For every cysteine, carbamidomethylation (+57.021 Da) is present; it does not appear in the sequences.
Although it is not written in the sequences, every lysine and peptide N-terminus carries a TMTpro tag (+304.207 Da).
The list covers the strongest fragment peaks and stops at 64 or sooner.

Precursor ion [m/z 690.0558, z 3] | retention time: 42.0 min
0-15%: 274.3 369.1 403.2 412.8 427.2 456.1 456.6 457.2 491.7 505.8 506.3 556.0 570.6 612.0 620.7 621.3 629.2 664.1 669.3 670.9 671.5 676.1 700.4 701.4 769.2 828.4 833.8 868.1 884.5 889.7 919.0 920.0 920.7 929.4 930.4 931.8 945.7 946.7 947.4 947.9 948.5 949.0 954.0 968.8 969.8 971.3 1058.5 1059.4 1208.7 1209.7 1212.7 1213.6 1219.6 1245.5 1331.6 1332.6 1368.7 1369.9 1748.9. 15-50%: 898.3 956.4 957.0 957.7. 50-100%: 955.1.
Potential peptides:
#1 KSSVETQPAEEVR, probability 99%
Error: -0.1 ppm | Backbone bonds with an ion: 7 of 12 | Source protein: Band 4.1-like protein 2 (Epb41l2, O70318) | Taxon: Mus musculus | Neutral mass: 2067.146 Da | Cleavage: one end was not made by the enzyme
Annotation: 274.3 is y2, 505.8 is b4 2+, 570.6 is b5 2+ or y10-H2O 2+, 676.1 is b7-H2O 2+, 700.4 is y6, 701.4 is y6 iso1, 769.2 is b9 2+, 833.8 is b10 2+, 898.3 is b11 2+, 929.4 is y8, 947.9 is b12 2+, 1058.5 is y9

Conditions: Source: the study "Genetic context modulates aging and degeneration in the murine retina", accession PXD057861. Taxon: Mus musculus. Sample details: material: retina; mixed conditions: nine mouse strains at 4, 12 and 18 months, both sexes, plus pooled carrier channel. Protease for the digest: trypsin. For these measurements the instrument was Orbitrap Eclipse and fragmentation was done by CID. The fragment scans are low resolution (about ±0.5 m/z).